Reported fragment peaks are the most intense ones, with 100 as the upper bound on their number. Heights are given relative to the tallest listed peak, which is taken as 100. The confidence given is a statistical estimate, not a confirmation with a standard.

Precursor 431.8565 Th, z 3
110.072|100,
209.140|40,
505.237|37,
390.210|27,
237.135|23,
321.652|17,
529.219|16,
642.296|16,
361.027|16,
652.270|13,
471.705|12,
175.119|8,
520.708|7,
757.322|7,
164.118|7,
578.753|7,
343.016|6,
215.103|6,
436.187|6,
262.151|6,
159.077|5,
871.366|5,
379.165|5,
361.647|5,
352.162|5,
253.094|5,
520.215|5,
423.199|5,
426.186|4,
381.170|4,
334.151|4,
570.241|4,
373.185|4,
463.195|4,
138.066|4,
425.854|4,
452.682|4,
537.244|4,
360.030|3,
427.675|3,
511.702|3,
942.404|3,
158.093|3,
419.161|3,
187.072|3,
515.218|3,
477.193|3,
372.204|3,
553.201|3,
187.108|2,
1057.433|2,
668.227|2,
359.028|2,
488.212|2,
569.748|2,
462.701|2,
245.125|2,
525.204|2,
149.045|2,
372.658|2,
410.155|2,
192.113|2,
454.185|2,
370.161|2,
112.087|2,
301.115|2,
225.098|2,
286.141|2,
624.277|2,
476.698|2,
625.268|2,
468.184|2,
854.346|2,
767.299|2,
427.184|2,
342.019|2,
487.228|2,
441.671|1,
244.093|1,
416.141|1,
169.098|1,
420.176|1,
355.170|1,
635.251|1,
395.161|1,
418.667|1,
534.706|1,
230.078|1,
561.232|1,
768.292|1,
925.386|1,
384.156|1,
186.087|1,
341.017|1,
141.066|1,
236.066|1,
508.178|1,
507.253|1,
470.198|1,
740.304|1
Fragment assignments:
110.072: imm(H)
209.140: a2
505.237: y4
390.210: y3
237.135: b2
321.652: y5++
529.219: y9++
642.296: y5
652.270: b6
471.705: y8++
175.119: y1
520.708: y9-NH3++
757.322: y6
578.753: y10++
215.103: VD internal
436.187: y7++
262.151: y2
159.077: DA-CO internal
871.366: y7
379.165: y6++
352.162: b3
253.094: DH internal
520.215: b5-NH3
423.199: b4
426.186: prec-NH3+++
334.151: b3-H2O
570.241: y10-NH3++
373.185: y3-NH3
463.195: y8-NH3++
425.854: prec-H2O+++
452.682: b8++
537.244: b5
427.675: y7-NH3++
942.404: y8
158.093: y1-NH3
187.072: DA internal
372.204: y3-H2O
187.108: VD-CO internal
1057.433: y9
488.212: y4-NH3
569.748: y10-H2O++
462.701: y8-H2O++
245.125: y2-NH3
370.161: y6-H2O++
112.087: imm(R-NH3)
301.115: DAN internal
225.098: DH-CO internal
286.141: VDA internal
624.277: a6
625.268: y5-NH3
468.184: HDQS internal
854.346: y7-NH3
427.184: y7-H2O++
487.228: y4-H2O
244.093: DQ internal
416.141: DAND internal
230.078: ND internal
186.087: AN internal
Top candidate: HVDANDHDQSR
Certainty: confident, 99%
Mass error: -1.3 ppm
Share of listed intensity explained: 82%
Bonds covered: 10 of 10
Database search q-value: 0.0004
From protein: Semenogelin-1 (SEMG1, P04279)
Residues: 70-80
Species: Homo sapiens
Precursor neutral mass: 1292.548 Da
Cleavage: one end was not made by the enzyme
Residues the ladder does not order: none

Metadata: Sample source (organism): Homo sapiens. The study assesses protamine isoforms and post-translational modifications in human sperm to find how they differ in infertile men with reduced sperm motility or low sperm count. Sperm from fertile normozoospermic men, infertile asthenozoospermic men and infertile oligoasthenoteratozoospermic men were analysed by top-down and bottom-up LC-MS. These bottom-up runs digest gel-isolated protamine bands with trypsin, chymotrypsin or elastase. The peptides result from digestion with trypsin. Acquisition was done on Orbitrap Fusion Lumos.